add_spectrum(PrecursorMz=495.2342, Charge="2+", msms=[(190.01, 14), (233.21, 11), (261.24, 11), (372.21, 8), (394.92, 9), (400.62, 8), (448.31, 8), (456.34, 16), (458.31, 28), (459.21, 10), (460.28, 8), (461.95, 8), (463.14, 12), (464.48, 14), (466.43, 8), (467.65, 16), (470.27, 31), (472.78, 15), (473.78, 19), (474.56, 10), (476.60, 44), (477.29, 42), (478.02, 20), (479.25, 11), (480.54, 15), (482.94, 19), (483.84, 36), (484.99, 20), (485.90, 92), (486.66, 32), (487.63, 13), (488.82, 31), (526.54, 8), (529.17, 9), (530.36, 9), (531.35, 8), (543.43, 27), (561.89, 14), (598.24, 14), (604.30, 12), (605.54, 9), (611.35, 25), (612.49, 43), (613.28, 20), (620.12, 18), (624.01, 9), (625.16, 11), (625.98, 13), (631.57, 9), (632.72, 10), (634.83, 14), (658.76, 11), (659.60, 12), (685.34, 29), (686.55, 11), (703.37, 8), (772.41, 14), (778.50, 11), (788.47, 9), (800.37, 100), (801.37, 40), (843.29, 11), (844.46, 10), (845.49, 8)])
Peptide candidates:
1) [+42.0106]-M[+15.9949]DPEQIAK	0.98
Modified residues: acetylation on the N-terminus and oxidation on M1 | Chemical formula: C41H68N10O16S | Precursor mass error: +0.3 ppm | Order not shown by the fragments: P3-I6
Fragment annotation: 800.37 y7, 485.90 prec-H2O++, 801.37 y7 iso1, 685.34 y6, 772.41 b6, 190.01 b1, 843.29 b7

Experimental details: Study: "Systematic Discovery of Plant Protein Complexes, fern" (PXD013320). The sample was sourced from Ceratopteris richardii. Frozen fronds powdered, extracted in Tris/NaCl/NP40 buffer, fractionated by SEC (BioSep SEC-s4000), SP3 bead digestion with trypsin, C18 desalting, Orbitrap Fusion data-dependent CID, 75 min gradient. Sample details: run type: fraction series; material: frond extract; extract: native extract, size exclusion chromatography. The sample was digested using trypsin. The instrument used was Orbitrap Fusion. Fragment tolerance: 0.5 m/z.